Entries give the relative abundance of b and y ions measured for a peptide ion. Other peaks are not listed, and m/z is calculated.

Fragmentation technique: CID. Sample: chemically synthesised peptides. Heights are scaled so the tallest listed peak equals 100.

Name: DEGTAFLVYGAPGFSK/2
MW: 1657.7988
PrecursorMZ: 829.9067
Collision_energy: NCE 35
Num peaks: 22
302.098 3 b3
381.213 3 y3
403.146 3 b4
438.235 4 y4
474.183 3 b5
535.287 100 y5
593.319 5 y11^2
606.325 27 y6
621.251 6 b6
663.346 61 y7
707.872 3 y14^2
734.336 17 b7
925.478 40 y9
996.467 29 b9
1038.562 27 y10
1053.489 16 b10
1124.526 52 b11
1185.630 21 y11
1256.667 7 y12
1278.600 2 b13
1425.668 9 b14
1512.701 2 b15

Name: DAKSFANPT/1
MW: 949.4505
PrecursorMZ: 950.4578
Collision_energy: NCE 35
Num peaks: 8
402.198 6 y4
549.267 12 y5
620.304 44 b6
636.299 12 y6
734.347 100 b7
764.394 18 y7
831.400 64 b8
835.431 36 y8

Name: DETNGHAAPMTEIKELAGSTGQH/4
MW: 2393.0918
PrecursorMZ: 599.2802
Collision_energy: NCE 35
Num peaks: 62
245.077 13 b2
265.122 1 y5^2
284.135 3 y2
293.633 1 y6^2
329.151 2 y7^2
341.157 8 y3
346.124 2 b3
363.146 1 b7^2
380.872 3 y11^3
385.693 2 y8^2
398.665 8 b8^2
442.204 12 y4
447.191 8 b9^2
457.569 3 y13^3
499.233 18 b14^3
501.249 2 y14^3
512.711 5 b10^2
514.262 5 y10^2
517.189 2 b5
529.237 9 y5
533.600 69 y15^3
542.247 7 b15^3
557.279 5 y16^3
563.235 8 b11^2
570.804 14 y11^2
579.942 13 b16^3
580.958 14 y17^3
586.258 100 y6
603.621 4 b17^3
622.628 10 b18^3
626.644 5 y18^3
627.756 8 b12^2
635.325 11 y12^2
645.651 21 y19^3
651.639 5 b19^3
654.248 2 b6
657.295 7 y7
683.665 5 y20^3
684.298 13 b13^2
685.321 7 b20^3
685.849 27 y13^2
704.328 2 b21^3
717.348 91 y21^3
725.285 3 b7
747.015 3 b22^3
748.346 7 b14^2
751.369 7 y14^2
760.362 2 y22^3
770.379 3 y8
796.322 26 b8
799.896 29 y15^2
812.867 15 b15^2
835.414 3 y16^2
869.409 19 b16^2
870.933 10 y17^2
899.422 1 y9
904.928 16 b17^2
933.439 9 b18^2
967.973 5 y19^2
976.955 3 b19^2
1024.415 2 b10
1024.995 1 y20^2

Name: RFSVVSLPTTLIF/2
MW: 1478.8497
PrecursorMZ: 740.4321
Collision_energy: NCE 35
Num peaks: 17
279.170 2 y2
490.277 3 b4
493.302 1 y4
544.809 5 b10^2
589.346 3 b5
601.351 54 b11^2
657.893 100 b12^2
676.378 3 b6
691.403 23 y6
789.462 22 b7
804.487 1 y7
891.519 1 y8
987.562 2 b9
990.587 2 y9
1088.610 3 b10
1089.655 3 y10
1201.694 15 b11

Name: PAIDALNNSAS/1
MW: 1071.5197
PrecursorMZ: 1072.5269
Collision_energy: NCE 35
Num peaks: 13
397.208 12 b4
468.245 17 b5
492.205 6 y5
581.329 29 b6
605.289 8 y6
676.326 16 y7
695.372 22 b7
791.353 10 y8
809.415 30 b8
896.447 43 b9
904.437 12 y9
967.484 100 b10
975.474 2 y10

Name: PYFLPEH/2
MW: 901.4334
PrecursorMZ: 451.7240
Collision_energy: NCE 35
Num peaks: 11
156.077 11 y1
261.123 40 b2
285.119 1 y2
382.172 42 y3
403.198 2 y6^2
408.192 23 b3
495.256 18 y4
521.276 13 b4
642.325 100 y5
747.371 10 b6
805.388 13 y6

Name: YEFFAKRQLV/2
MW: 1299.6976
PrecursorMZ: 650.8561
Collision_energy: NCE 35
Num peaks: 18
293.113 33 b2
357.735 2 y6^2
359.229 3 y3
431.269 8 y7^2
440.182 18 b3
504.803 100 y8^2
515.330 25 y4
535.775 7 b8^2
569.324 14 y9^2
587.250 4 b4
592.317 30 b9^2
643.425 17 y5
658.287 2 b5
714.462 33 y6
861.531 28 y7
942.483 7 b7
1008.599 18 y8
1070.542 1 b8

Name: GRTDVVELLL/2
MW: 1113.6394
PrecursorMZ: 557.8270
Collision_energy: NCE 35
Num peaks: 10
245.186 4 y2
358.270 1 y3
435.738 25 b8^2
487.313 2 y4
492.280 100 b9^2
529.273 3 b5
628.341 3 b6
757.384 4 b7
870.468 17 b8
983.552 3 b9

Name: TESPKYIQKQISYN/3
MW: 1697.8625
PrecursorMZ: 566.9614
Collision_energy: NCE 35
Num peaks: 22
231.098 21 b2
296.124 7 y2
318.130 3 b3
383.156 6 y3
410.216 1 b7^2
474.245 2 b8^2
496.240 1 y4
578.803 1 y9^2
602.322 2 b10^2
624.299 1 y5
642.851 2 y10^2
658.864 15 b11^2
691.377 25 y11^2
702.380 22 b12^2
706.341 2 b6
734.893 100 y12^2
752.394 6 y6
783.912 83 b13^2
799.415 5 y13^2
819.425 5 b7
880.452 2 y7
947.483 5 b8

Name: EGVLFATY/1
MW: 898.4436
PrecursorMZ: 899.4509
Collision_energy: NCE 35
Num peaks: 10
283.129 5 y2
286.140 4 b3
354.166 4 y3
399.224 5 b4
501.234 29 y4
546.292 44 b5
614.318 18 y5
617.329 93 b6
713.387 4 y6
718.377 100 b7

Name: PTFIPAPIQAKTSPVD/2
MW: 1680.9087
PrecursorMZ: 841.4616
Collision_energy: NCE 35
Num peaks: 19
330.166 3 y3
346.176 12 b3
459.260 16 b4
528.290 2 y10^2
556.313 2 b5
612.335 9 y12^2
627.350 7 b6
646.341 3 y6
668.877 4 y13^2
717.378 3 y7
774.943 6 b15^2
965.545 2 b9
1036.583 2 b10
1055.573 17 y10
1126.610 3 y11
1223.663 100 y12
1265.725 1 b12
1336.747 3 y13
1352.757 9 b13

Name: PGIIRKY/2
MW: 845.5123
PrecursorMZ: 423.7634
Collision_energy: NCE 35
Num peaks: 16
155.081 34 b2
182.081 29 y1
268.166 21 b3
269.179 6 b5^2
290.184 2 y4^2
310.176 15 y2
333.227 100 b6^2
346.726 20 y5^2
375.237 26 y6^2
381.250 7 b4
466.277 27 y3
537.351 14 b5
579.361 70 y4
665.446 33 b6
692.445 31 y5
749.467 64 y6

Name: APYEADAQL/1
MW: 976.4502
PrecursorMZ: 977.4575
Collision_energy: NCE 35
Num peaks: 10
332.160 2 b3
461.203 33 b4
517.262 2 y5
532.240 16 b5
646.304 5 y6
647.267 47 b6
718.304 40 b7
809.368 4 y7
846.363 100 b8
906.420 4 y8